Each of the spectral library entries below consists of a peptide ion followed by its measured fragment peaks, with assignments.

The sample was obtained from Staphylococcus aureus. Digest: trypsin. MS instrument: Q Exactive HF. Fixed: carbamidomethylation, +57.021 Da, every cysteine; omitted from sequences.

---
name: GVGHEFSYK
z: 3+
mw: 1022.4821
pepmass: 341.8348
mz: [72.082, 73.048, 83.061, 84.045, 84.081, 86.097, 87.056, 91.055, 101.108, 102.055, 104.053, 110.072, 113.071, 119.050, 120.081, 122.072, 129.103, 130.087, 131.082, 134.072, 136.076, 147.113, 150.066, 157.097, 157.134, 158.093, 159.077, 166.061, 167.082, 167.093, 169.097, 169.134, 173.092, 175.119, 177.103, 178.061, 183.149, 185.129, 195.088, 197.129, 200.140, 201.124, 204.135, 205.097, 207.113, 211.144, 215.139, 218.150, 223.108, 225.124, 226.118, 231.113, 233.165, 235.108, 243.134, 244.093, 244.129, 244.166, 249.098, 249.123, 250.166, 258.145, 259.108, 262.140, 267.108, 277.118, 282.181, 289.187, 292.166, 306.120, 310.176, 324.130, 325.224, 328.129, 344.977, 346.140, 353.219, 360.028, 361.027, 364.150, 375.224, 376.228, 397.209, 402.271, 405.693, 416.685, 434.205, 442.173, 485.252, 499.324, 505.183, 523.296, 537.268, 540.222, 544.278, 558.231, 570.361, 610.327, 655.310, 673.319]
intensity: [4926, 183, 320, 368, 4013, 5234, 221, 211, 232, 538, 269, 1727, 226, 158, 4267, 951, 9999, 2944, 495, 125, 2998, 3867, 566, 426, 2254, 155, 218, 227, 387, 1669, 140, 267, 247, 417, 125, 1529, 1737, 825, 3122, 514, 226, 231, 168, 146, 366, 966, 1391, 865, 337, 225, 178, 165, 193, 199, 272, 130, 174, 125, 136, 257, 1258, 173, 218, 672, 313, 145, 1152, 1739, 135, 283, 699, 867, 220, 128, 134, 351, 529, 274, 129, 169, 189, 212, 418, 859, 277, 211, 229, 143, 137, 1102, 161, 132, 211, 265, 208, 203, 187, 132, 172, 400]
ion: ["imm(V)", null, null, "imm(E-H2O)", "imm(K-NH3)", null, null, null, "imm(K)", "imm(E)", null, "imm(H)", null, null, "imm(F)", null, "a2", "y1-NH3", null, null, "imm(Y)", "y1", null, "b2", null, null, null, null, null, "GH-CO internal", null, null, null, null, null, null, null, null, "GH internal", null, null, null, null, null, "FS-CO internal", null, null, null, null, null, null, null, null, "FS internal", null, null, null, null, "HE-H2O internal", "EF-CO internal", null, null, "EF-H2O internal", null, "HE internal", "EF internal", null, null, "y2-H2O", "GHE-H2O internal", "y2", "GHE internal", null, null, null, "EFS-H2O internal", null, null, null, "EFS internal", null, null, "y3", null, "y6^2", null, "y7^2", null, null, null, null, null, null, null, "y4", null, null, null, "y5-H2O", "y5"]
Probability: 99%

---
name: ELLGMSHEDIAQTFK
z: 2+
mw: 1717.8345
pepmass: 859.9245
mz: [120.081, 129.102, 130.086, 141.066, 147.113, 170.118, 171.113, 189.123, 197.104, 197.129, 199.181, 200.103, 212.103, 215.139, 221.129, 225.098, 225.123, 243.134, 249.123, 253.155, 267.108, 276.101, 276.171, 281.150, 283.141, 284.197, 294.181, 300.155, 312.191, 338.207, 343.161, 354.141, 382.136, 385.165, 394.234, 395.229, 413.159, 413.239, 431.194, 468.282, 469.168, 495.219, 505.277, 506.259, 523.288, 542.203, 544.772, 554.257, 566.257, 582.251, 588.289, 594.325, 600.207, 653.288, 655.286, 657.230, 682.320, 694.315, 707.408, 722.364, 738.862, 740.376, 742.319, 750.361, 752.301, 768.372, 770.313, 781.348, 822.436, 841.350, 850.918, 851.419, 864.383, 879.402, 882.397, 883.397, 897.413, 933.468, 951.479, 954.434, 969.409, 994.429, 1012.441, 1052.441, 1079.520, 1082.494, 1088.538, 1097.530, 1107.514, 1125.524, 1157.554, 1165.531, 1175.570, 1178.551, 1196.565, 1306.609, 1324.621, 1363.633, 1407.656, 1476.717]
intensity: [3645, 3640, 2788, 410, 4301, 414, 515, 490, 538, 1869, 463, 636, 1190, 9999, 1197, 1577, 1509, 5781, 428, 403, 548, 404, 829, 920, 679, 632, 4389, 597, 524, 2219, 438, 826, 1006, 456, 453, 5239, 435, 840, 408, 490, 1562, 618, 912, 889, 1147, 649, 1337, 545, 745, 1010, 859, 3064, 443, 813, 537, 1395, 1384, 693, 1738, 394, 1215, 490, 538, 652, 411, 530, 2315, 713, 2026, 1241, 405, 492, 442, 551, 401, 1391, 718, 563, 2585, 812, 767, 2340, 2101, 464, 401, 518, 1916, 493, 1143, 1095, 451, 395, 2263, 1102, 1461, 716, 518, 1692, 565, 530]
ion: ["imm(F)", "y1-H2O", "y1-NH3", null, "y1", null, "LG internal", null, "SH-CO internal", null, null, "AQ internal", null, "a2", "TF-CO internal", "SH internal", "b2-H2O", "b2", "TF internal", null, "HE internal", "GMS internal", "y2-H2O", null, null, "LLG internal", "y2", "DIA internal", null, "b3-H2O", null, "SHE internal", "HED internal", null, null, "y3", "GMSH internal", "b4", null, null, "SHED internal", "HEDI internal", "y4-H2O", "y4-NH3", "y4", null, "y9^2", "b10-H2O^2", null, null, "y10^2", "y5", null, null, null, null, "y12^2", null, "y6", null, "y13^2", "a7", null, "b7-H2O", null, "b7", null, null, "y7", null, "p-H2O^2", "p-NH3^2", null, "b8-H2O", null, null, "b8", "y8-H2O", "y8", null, null, "b9-H2O", "b9", null, null, null, "y9", "a10", "b10-H2O", "b10", "y10-H2O", null, "y10", "b11-H2O", "b11", "y11", "b12", "y12", "b13-H2O", "y13"]
Probability: 99%